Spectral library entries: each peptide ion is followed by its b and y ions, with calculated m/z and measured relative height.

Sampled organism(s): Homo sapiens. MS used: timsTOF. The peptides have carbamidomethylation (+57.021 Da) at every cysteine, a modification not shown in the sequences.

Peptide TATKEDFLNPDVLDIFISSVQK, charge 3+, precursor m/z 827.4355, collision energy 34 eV
274.140	221 [b3]
461.272	414 [y4]
461.274	386 [y8++]
510.753	880 [b9++]
531.277	278 [b5]
548.304	823 [y5]
575.329	460 [y10++]
616.793	460 [b11++]
646.304	352 [b6]
661.388	545 [y6]
666.328	999 [b12++]
722.870	375 [b13++]
730.903	534 [y13++]
780.383	647 [b14++]
787.925	562 [y14++]
793.373	460 [b7]
808.456	295 [y7]
836.925	539 [b15++]
906.457	403 [b8]
910.459	874 [b16++]
921.540	687 [y8]
967.001	568 [b17++]
1010.517	340 [b18++]
1020.500	210 [b9]
1036.567	488 [y9]
1149.651	380 [y10]
1167.597	340 [b21++]
1232.579	216 [b11]
1331.648	233 [b12]
1363.747	272 [y12]
1460.800	272 [y13]

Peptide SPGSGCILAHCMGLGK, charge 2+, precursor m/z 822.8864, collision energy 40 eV
374.240	999 [y4]
505.280	337 [y5]
665.311	516 [y6]
873.407	617 [y8]
986.491	337 [y9]
1441.639	477 [b14]

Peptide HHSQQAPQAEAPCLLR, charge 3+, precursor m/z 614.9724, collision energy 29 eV
309.641	999 [b5++]
457.715	148 [b8++]
465.247	339 [y8++]
490.216	440 [b4]
493.234	531 [b9++]
557.755	244 [b10++]
561.318	282 [y4]
577.803	406 [y10++]
658.370	205 [y5]
689.311	636 [b6]
729.408	526 [y6]
858.450	469 [y7]
929.487	201 [y8]
1057.546	296 [y9]

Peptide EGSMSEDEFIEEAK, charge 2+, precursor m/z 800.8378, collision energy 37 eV
347.193	583 [y3]
405.144	534 [b4]
476.235	869 [y4]
492.176	502 [b5]
589.319	335 [y5]
736.245	410 [b7]
736.388	999 [y6]
865.288	248 [b8]
865.430	323 [y7]
980.457	242 [y8]
1012.356	254 [b9]
1109.500	428 [y9]
1125.440	751 [b10]
1196.532	478 [y10]
1254.483	267 [b11]
1327.572	403 [y11]
1414.604	329 [y12]

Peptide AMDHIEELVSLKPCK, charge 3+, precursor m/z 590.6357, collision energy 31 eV
307.143	744 [y2]
413.674	999 [b7++]
532.291	620 [y4]
568.255	207 [b5]
645.375	234 [y5]
658.368	544 [y11++]
697.297	358 [b6]
726.898	758 [y12++]
732.382	737 [b13++]
732.407	613 [y6]
784.411	372 [y13++]
826.340	820 [b7]
831.476	717 [y7]
939.424	469 [b8]
1038.492	186 [b9]

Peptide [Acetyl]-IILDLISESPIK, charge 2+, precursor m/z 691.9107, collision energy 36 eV
357.250	774 [y3]
444.282	927 [y4]
497.297	414 [b4]
610.381	432 [b5]
660.356	657 [y6]
723.465	459 [b6]
773.440	810 [y7]
886.524	918 [y8]
1001.551	999 [y9]
1114.635	666 [y10]
1227.719	540 [y11]

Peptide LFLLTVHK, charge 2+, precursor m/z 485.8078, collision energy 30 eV
261.160	158 [b2]
284.172	424 [y2]
374.244	75 [b3]
383.240	212 [y3]
484.288	464 [y4]
487.328	160 [b4]
588.376	153 [b5]
597.372	834 [y5]
710.456	999 [y6]
857.524	445 [y7]

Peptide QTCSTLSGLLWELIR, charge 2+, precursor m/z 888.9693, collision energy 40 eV
390.144	292 [b3]
530.330	338 [y4]
578.224	830 [b5]
691.308	300 [b6]
716.409	384 [y5]
778.340	461 [b7]
829.493	915 [y6]
835.361	284 [b8]
948.445	768 [b9]
999.599	999 [y8]
1086.631	223 [y9]
1199.715	853 [y10]
1376.651	599 [b12]

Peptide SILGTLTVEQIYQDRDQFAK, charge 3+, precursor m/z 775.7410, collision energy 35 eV
201.123	89 [b2]
314.207	133 [b3]
365.218	194 [y3]
371.229	251 [b4]
472.277	232 [b5]
493.277	105 [y4]
585.361	139 [b6]
608.304	59 [y5]
642.323	346 [y10++]
706.352	152 [y11++]
764.405	95 [y6]
770.873	131 [y12++]
820.407	154 [y13++]
870.931	447 [y14++]
879.432	118 [y7]
914.519	124 [b9]
916.973	55 [b16++]
927.473	177 [y15++]
977.997	232 [y16++]
981.002	181 [b17++]
1006.508	999 [y17++]
1007.490	249 [y8]
1054.537	150 [b18++]
1063.050	322 [y18++]
1170.554	78 [y9]
1283.638	70 [y10]